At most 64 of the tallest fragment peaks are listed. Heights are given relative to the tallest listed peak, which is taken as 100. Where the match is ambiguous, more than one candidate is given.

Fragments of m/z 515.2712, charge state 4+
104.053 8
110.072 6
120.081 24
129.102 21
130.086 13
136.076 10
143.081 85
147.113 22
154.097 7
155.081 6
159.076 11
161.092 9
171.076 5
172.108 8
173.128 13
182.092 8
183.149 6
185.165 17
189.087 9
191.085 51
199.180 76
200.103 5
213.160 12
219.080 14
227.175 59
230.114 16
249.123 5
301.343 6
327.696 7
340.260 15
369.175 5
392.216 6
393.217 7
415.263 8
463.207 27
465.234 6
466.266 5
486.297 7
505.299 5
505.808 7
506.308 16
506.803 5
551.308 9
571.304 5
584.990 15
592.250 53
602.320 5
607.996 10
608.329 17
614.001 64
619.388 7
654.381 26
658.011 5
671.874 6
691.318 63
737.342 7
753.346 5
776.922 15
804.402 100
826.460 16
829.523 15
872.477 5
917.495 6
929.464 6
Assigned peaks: 147.113 is y1 +K; 929.464 is y8; 465.234 is y8++; 776.922 is y13++; 826.460 is y14++ +V; 551.308 is y14+++; 584.990 is y15+++ +T; 614.001 is y16+++ +S; 219.080 is b2 +SM; 129.102 is y1-H2O; 130.086 is y1-NH3; 191.085 is a2; 104.053 is Imm-M; 120.081 is Imm-F
Candidate peptides:
1. SMSTVIRKPEGGFRMFSK 90%
Modifications: none
Monoisotopic mass: 2057.0550 Da
Intensity explained: 26%
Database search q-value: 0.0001
Precursor neutral mass: 2057.056 Da
Stretches of unproven order: S1-M2, I6-E10, G11-S17

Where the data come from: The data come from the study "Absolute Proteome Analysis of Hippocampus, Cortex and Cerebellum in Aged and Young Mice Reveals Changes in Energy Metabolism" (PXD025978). The sample analysed here came from Mus musculus. Recorded for this sample: strain: C57BL/10J; extract: SDS lysate, MED FASP LysC and trypsin digest. enzyme=trypsin. Instrument = Q Exactive HF; fragmentation = HCD.